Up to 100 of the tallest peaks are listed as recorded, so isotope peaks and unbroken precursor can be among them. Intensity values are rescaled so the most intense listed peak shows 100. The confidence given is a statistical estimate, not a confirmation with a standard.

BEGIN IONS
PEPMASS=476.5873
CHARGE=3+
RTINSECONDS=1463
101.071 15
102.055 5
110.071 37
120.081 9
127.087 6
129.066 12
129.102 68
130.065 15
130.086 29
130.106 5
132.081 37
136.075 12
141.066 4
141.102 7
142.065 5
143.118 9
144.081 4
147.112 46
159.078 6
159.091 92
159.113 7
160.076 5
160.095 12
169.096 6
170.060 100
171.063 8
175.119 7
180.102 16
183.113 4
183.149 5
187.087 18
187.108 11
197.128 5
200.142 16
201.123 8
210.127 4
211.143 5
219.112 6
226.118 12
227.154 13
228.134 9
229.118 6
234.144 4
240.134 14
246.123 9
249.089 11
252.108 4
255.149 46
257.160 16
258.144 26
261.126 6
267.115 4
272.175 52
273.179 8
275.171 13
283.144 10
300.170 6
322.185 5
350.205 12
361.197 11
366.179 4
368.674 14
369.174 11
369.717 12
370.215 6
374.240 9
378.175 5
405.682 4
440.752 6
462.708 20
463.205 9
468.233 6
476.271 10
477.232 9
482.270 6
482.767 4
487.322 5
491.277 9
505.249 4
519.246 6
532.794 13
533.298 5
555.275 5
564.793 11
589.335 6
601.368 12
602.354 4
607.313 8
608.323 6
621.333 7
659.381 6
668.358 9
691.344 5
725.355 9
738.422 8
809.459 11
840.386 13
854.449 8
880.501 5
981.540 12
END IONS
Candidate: WIM[Oxidation]TAAHNLVQK [99%]
Mods: oxidation on M3
Elemental formula: C64H102N18O17S
Precursor mass error: +0.7 ppm
Share of listed intensity explained: 48%
Bonds covered: 11 of 11
Protein's organism: Salmo salar
Observed mass: 1426.740 Da
Residues whose order the peaks leave open: none
Labelled peaks:
y1+	147.11
y2+	275.17
y3+	374.24
y4+	487.32
y5+	601.37
y6+	738.42
y6++	369.72
y7+	809.46
y8+	880.50
y8++	440.75
y9+	981.54
y9++	491.28
y10++	564.79
y11++	621.33
b2+	300.17
y1-H2O+	129.10
y1-NH3+	130.09
y2-H2O+	257.16
y2-NH3+	258.14
y6-NH3++	361.20
y9-H2O++	482.27
y10-CH4SO++	532.79
y11-CH4SO++	589.34
b8-NH3++	462.71
b9-NH3++	519.25
a2+	272.18
imm Q	101.07
imm H	110.07
imm W	159.09
y1-H2O+ M+1	130.11
imm W M+1	160.10
a2+ M+1	273.18
y6++ M+1	370.22
b8-NH3++ M+1	463.21
y9-H2O++ M+1	482.77
y10-CH4SO++ M+1	533.30

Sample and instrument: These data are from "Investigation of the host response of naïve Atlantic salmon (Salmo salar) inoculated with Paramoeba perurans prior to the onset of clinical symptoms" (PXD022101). Biological source: Salmo salar. Recorded for this sample: material: blood serum. Cleavage enzyme: trypsin. The spectra come from Q Exactive, and fragmentation was by HCD.